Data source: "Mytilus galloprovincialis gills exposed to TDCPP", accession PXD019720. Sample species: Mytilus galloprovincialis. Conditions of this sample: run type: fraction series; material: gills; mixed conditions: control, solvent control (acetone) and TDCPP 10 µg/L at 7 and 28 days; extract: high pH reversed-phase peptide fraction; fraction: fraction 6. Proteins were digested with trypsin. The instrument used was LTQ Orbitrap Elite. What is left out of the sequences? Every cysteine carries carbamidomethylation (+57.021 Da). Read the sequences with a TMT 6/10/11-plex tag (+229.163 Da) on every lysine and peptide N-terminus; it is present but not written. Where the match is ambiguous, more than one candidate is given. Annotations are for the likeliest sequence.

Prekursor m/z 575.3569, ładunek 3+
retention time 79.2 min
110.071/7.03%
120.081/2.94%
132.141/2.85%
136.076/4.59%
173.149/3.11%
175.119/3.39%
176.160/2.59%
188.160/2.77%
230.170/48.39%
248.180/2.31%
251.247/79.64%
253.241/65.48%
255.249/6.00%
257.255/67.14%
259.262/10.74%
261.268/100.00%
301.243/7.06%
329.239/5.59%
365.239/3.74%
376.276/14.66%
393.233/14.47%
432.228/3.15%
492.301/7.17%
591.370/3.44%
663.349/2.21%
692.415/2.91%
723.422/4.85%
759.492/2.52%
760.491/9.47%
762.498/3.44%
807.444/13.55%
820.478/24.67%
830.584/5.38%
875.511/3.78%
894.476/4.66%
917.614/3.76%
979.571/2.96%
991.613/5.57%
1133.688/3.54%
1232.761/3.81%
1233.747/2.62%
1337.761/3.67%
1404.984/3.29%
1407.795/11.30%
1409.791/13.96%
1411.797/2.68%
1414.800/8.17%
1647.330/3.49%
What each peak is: 376.276: y1, 830.584: y3, 917.614: y4, 1133.688: y6, 1232.761: y7, 393.233: b1, 492.301: b2, 591.370: b3, 692.415: b4, 807.444: b5, 894.476: b6, 365.239: a1, 136.076: Imm-Y, 230.170: cleaved tag
Candidates:
  YVVTDSPKK, probability 90%
Modifications: only the fixed ones
Molecular formula: C71[13C]12H137N14[15N]3O21
Mass error: +0.0 ppm
Bond coverage: 7 of 8
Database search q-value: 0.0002
Precursor neutral mass: 1723.049 Da
Residues the ladder does not order: P7-K8